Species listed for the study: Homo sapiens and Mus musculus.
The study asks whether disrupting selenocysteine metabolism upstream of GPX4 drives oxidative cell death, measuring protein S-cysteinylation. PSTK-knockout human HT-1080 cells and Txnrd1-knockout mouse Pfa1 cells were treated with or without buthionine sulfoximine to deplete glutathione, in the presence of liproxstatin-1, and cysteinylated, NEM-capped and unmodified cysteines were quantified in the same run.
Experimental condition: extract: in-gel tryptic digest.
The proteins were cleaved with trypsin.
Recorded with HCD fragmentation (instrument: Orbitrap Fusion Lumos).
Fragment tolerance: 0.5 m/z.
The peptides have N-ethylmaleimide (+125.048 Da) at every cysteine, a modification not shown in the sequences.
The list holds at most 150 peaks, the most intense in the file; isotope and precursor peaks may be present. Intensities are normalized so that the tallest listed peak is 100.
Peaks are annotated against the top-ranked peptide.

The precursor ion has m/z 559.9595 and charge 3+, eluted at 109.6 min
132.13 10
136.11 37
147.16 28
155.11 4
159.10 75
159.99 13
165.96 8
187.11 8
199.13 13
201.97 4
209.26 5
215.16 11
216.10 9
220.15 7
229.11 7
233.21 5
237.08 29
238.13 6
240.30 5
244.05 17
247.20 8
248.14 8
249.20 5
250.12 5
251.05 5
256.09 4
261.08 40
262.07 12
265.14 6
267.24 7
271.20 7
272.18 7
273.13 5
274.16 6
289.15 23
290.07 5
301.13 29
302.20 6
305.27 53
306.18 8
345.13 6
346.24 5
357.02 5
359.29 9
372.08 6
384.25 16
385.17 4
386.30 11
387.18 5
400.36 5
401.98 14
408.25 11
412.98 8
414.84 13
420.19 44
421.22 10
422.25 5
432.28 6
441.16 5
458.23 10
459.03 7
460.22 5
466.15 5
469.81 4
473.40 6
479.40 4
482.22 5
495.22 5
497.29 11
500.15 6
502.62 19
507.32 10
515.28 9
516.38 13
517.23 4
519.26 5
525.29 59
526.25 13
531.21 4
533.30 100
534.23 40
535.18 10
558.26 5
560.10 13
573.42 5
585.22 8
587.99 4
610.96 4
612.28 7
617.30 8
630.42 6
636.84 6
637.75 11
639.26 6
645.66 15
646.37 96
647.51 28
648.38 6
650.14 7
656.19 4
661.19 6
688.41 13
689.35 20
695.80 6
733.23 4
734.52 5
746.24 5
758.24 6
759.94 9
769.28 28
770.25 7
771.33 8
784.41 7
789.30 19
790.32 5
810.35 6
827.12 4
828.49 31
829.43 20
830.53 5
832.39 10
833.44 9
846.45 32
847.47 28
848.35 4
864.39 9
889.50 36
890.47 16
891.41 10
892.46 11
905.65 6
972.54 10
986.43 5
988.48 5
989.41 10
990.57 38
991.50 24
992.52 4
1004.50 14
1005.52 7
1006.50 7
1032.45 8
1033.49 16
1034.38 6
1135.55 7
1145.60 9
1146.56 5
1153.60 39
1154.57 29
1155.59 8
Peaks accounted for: 147.16 is y1, 305.27 is y3, 420.19 is y4, 533.30 is y5, 646.37 is y6, 832.39 is y7, 889.50 is y8, 990.57 is y9, 1153.60 is y10, 289.15 is b2, 525.29 is b4, 688.41 is b5, 846.45 is b7, 1032.45 is b8, 1145.60 is b9, 515.28 is y5-H2O, 972.54 is y9-H2O, 271.20 is b2-H2O, 507.32 is b4-H2O, 414.84 is b7-H2O 2+, 261.08 is a2, 497.29 is a4, 136.11 is Y immonium, 159.10 is W immonium, 421.22 is y4 13C, 526.25 is b4 13C, 534.23 is y5 13C, 647.51 is y6 13C, 890.47 is y8 13C, 991.50 is y9 13C, 1146.56 is b9 13C, 1154.57 is y10 13C
Putative IDs:
  (+42.01)-VFVHYTGWLLDGTK: 80%